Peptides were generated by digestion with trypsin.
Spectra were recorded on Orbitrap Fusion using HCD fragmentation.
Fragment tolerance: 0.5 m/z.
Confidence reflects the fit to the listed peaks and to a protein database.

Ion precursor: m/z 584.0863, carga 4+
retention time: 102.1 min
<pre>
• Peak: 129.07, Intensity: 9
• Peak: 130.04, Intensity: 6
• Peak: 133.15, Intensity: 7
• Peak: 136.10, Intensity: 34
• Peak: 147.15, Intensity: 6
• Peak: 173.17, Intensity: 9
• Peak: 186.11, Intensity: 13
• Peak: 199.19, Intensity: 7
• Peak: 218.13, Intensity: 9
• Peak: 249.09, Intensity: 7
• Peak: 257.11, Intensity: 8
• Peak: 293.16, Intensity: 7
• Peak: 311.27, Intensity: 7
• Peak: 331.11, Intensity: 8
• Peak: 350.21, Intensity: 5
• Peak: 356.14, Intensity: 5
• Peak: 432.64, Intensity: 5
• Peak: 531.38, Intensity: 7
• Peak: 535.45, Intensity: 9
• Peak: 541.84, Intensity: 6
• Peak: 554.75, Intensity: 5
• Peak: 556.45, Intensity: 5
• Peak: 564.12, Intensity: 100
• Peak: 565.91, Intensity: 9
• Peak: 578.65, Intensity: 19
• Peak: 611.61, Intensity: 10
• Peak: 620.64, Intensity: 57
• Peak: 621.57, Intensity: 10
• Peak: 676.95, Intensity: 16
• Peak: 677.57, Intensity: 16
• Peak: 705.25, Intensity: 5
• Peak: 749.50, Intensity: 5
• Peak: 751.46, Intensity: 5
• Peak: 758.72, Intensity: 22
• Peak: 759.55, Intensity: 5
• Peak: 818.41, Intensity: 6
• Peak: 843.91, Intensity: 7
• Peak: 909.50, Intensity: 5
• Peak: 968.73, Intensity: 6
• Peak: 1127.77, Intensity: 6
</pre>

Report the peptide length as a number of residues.
22 residues in total.

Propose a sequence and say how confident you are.
1. ANAVYEGIYLLGTSIARPLIAK: 99%

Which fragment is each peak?
129.07 y1-H2O or b3^2+, 136.10 imm(Y), 147.15 y1, 186.11 b2, 218.13 y2, 257.11 b3, 331.11 y3, 356.14 b4, 535.45 y10^2+, 564.12 y11^2+, 611.61 y12-H2O^2+, 620.64 y12^2+, 676.95 y13^2+, 705.25 b7, 751.46 y7-NH3, 758.72 y14^2+, 818.41 b8, 968.73 y9

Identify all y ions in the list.
y1, y2, y3, y9, y10, y11, y12, y13 and y14.

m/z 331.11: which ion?
Assignment for m/z 331.11: y3, i.e. the last 3 residues (IAK), charge 1+.

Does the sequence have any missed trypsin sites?
Zero.